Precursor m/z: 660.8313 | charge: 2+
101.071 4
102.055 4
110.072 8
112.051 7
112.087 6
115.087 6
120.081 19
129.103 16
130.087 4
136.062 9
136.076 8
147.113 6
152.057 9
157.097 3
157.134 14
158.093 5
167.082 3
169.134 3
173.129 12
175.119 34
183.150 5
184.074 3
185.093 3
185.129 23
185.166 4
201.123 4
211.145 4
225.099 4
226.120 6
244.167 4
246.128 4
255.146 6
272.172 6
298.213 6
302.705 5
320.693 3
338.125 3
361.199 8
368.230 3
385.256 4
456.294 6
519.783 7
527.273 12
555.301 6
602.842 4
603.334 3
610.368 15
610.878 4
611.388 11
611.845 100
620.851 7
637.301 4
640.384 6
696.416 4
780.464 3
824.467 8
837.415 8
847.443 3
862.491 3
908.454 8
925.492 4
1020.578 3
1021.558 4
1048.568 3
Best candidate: IALAGNRPS(ph)WR (confidence 0.50); else LALAGNRPS(ph)WR (confidence 0.50)
Neutral mass: 1319.648 Da
Assigned peaks (best match):
- y1, 175.119
- y2, 361.199
- b2, 185.129
- b3, 298.213
- b7, 696.416
- y1-NH3, 158.093
- y4-H3PO4, 527.273
- y9-H3PO4²⁺, 519.783
- y10-H3PO4²⁺, 555.301
- b9-H3PO4, 862.491
- b10-H3PO4, 1048.568
- a2, 157.134
- precursor-H3PO4²⁺, 611.845
- Imm-R-NH3, 112.087

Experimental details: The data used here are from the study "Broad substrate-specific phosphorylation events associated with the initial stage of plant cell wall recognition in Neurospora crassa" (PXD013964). Organism(s): Neurospora crassa. Sample details: strain: FGSC 2489; genotype: wild type; medium: Vogel's salts, pre-grown on 2% sucrose; treatment: D-galacturonic acid + L-rhamnose; dose: 1 mM each; time: 2 minute; extract: IMAC phosphopeptide enrichment. The protease used was trypsin. The peptides were measured on Q Exactive.